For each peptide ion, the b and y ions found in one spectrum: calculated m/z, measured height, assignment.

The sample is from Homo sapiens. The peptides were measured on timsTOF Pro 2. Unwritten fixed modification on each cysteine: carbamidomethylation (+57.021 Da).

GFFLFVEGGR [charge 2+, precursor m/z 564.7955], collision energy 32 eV
mz:924.494 int:53 y8
mz:777.425 int:55 y7
mz:664.341 int:100 y6
mz:612.318 int:14 b5
mz:517.273 int:36 y5
mz:465.250 int:19 b4
mz:418.204 int:19 y4
mz:352.166 int:36 b3
mz:289.162 int:19 y3

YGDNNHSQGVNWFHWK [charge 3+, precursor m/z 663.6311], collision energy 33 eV
mz:1519.635 int:42 b13
mz:1186.487 int:35 b11
mz:1073.532 int:26 y8
mz:1072.444 int:23 b10
mz:973.376 int:48 b9
mz:917.442 int:48 y6
mz:913.411 int:84 y15^2
mz:884.901 int:64 y14^2
mz:827.387 int:67 y13^2
mz:803.399 int:57 y5
mz:701.264 int:100 b6
mz:617.319 int:28 y4

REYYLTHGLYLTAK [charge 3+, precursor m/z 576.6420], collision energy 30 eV
mz:902.509 int:46 y8
mz:826.409 int:61 b6
mz:765.451 int:100 y7
mz:725.362 int:70 b5
mz:708.429 int:36 y6
mz:705.364 int:89 b11^2
mz:648.822 int:66 b10^2
mz:612.278 int:32 b4
mz:567.291 int:66 b9^2
mz:510.749 int:59 b8^2
mz:451.758 int:69 y8^2
mz:413.708 int:64 b6^2

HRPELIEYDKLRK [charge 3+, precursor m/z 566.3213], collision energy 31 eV
mz:1281.659 int:28 b10
mz:1153.564 int:35 b9
mz:1064.610 int:14 y8
mz:1038.537 int:16 b8
mz:951.526 int:19 y7
mz:875.473 int:35 b7
mz:822.483 int:100 y6
mz:746.431 int:7 b6
mz:702.398 int:37 y11^2
mz:659.420 int:47 y5
mz:641.333 int:24 b10^2
mz:633.347 int:54 b5
mz:577.285 int:37 b9^2
mz:544.393 int:34 y4
mz:532.809 int:29 y8^2
mz:520.263 int:69 b4
mz:519.772 int:29 b8^2
mz:476.267 int:31 y7^2
mz:438.240 int:32 b7^2
mz:411.745 int:46 y6^2
mz:373.719 int:46 b6^2
mz:294.167 int:22 b2

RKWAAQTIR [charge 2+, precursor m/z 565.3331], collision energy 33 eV
mz:973.558 int:100 y8
mz:955.547 int:59 b8
mz:845.463 int:43 y7
mz:842.463 int:63 b7
mz:741.415 int:59 b6
mz:659.383 int:41 y6
mz:613.357 int:47 b5
mz:588.346 int:44 y5
mz:542.320 int:79 b4
mz:517.309 int:65 y4

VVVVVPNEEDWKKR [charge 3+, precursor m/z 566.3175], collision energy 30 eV
mz:1300.664 int:29 y10
mz:1201.596 int:31 y9
mz:1104.543 int:21 y8
mz:990.500 int:9 y7
mz:861.458 int:21 y6
mz:799.438 int:36 y13^2
mz:749.904 int:79 y12^2
mz:732.415 int:7 y5
mz:700.370 int:34 y11^2
mz:650.836 int:29 y10^2
mz:617.388 int:19 y4
mz:601.302 int:100 y9^2
mz:552.775 int:23 y8^2
mz:496.349 int:13 b5
mz:397.281 int:20 b4
mz:303.214 int:3 y2
mz:298.213 int:29 b3

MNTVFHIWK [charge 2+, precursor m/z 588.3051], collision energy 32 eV
mz:1044.562 int:54 y8
mz:930.520 int:32 y7
mz:843.418 int:34 b7
mz:730.404 int:20 y5
mz:583.335 int:100 y4
mz:446.276 int:62 y3
mz:333.192 int:82 y2

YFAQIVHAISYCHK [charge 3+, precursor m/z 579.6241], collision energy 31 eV
mz:1227.630 int:61 y10
mz:1114.546 int:45 y9
mz:930.483 int:46 b8
mz:878.419 int:68 y7
mz:859.446 int:53 b7
mz:807.382 int:63 y6
mz:787.401 int:62 y13^2
mz:722.387 int:84 b6
mz:713.867 int:64 y12^2
mz:694.298 int:55 y5
mz:678.348 int:47 y11^2
mz:557.777 int:89 y9^2
mz:522.287 int:62 b9^2
mz:510.235 int:100 b4

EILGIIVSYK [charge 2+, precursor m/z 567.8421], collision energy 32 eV
mz:1005.634 int:24 y9
mz:892.550 int:48 y8
mz:779.466 int:32 y7
mz:722.445 int:32 y6
mz:609.361 int:51 y5
mz:496.277 int:100 y4
mz:413.239 int:45 b4
mz:397.208 int:34 y3

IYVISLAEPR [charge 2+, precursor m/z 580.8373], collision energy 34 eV
mz:1047.583 int:12 y9
mz:884.520 int:100 y8
mz:785.452 int:74 y7
mz:672.367 int:43 y6
mz:585.336 int:18 y5
mz:576.339 int:21 b5
mz:472.251 int:32 y4
mz:376.223 int:27 b3
mz:277.155 int:33 b2

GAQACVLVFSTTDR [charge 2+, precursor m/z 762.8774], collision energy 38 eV
mz:1268.630 int:77 y11
mz:1197.593 int:49 y10
mz:1037.563 int:29 y9
mz:946.482 int:63 b9
mz:938.494 int:78 y8
mz:825.410 int:74 y7
mz:726.342 int:34 y6
mz:700.345 int:87 b7
mz:579.273 int:85 y5
mz:328.162 int:100 b4